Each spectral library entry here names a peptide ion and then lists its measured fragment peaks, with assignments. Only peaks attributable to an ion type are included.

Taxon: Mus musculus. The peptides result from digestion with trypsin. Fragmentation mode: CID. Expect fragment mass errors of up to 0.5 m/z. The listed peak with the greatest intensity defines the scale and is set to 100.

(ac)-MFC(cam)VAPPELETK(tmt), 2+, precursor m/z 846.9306
376.24 <8> (y1)
477.26 <4> (y2)
481.11 <4> (b3)
521.59 <21> (y7 2+)
579.99 <29> (b4)
581.18 <4> (b4 13C)
651.04 <60> (b5)
652.04 <13> (b5 13C)
1042.36 <100> (y7)
1043.40 <21> (y7 13C)
1087.20 <6> (b9)
1096.35 <4> (y8-NH3)
1113.35 <24> (y8)
1114.36 <7> (y8 13C)
Est. probability: 90%